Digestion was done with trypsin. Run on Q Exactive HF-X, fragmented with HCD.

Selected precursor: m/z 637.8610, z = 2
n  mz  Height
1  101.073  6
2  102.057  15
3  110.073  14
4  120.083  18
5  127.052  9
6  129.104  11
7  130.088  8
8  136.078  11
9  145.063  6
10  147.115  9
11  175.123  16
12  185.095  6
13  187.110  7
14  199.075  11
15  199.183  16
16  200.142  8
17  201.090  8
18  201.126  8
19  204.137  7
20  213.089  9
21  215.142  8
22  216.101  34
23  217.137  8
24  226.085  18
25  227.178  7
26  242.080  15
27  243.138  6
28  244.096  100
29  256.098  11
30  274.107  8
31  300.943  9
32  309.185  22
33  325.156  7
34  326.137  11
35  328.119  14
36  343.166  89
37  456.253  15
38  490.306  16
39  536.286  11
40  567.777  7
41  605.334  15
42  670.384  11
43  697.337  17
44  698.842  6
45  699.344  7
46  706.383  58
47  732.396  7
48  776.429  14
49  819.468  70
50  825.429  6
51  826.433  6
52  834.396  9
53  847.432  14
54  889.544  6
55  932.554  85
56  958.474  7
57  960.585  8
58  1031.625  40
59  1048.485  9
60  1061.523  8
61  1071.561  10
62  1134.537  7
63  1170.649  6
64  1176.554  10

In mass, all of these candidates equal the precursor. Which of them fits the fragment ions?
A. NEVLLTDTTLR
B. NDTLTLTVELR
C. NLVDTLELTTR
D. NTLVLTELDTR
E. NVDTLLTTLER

Chosen: A (NEVLLTDTTLR).

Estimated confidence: 0.99
What each peak is:
b2	244.096
b3	343.166
y8	932.554
y7	819.468
y6	706.383
y9	1031.625
a2	216.101
b2-H2O	226.085
internal LL-CO	199.183
y1	175.123
y4	490.306
immonium E	102.057
b4	456.253
y5	605.334
b6	670.384
b3-NH3	326.137
internal LT	215.142
internal LL	227.178
b3-H2O	325.156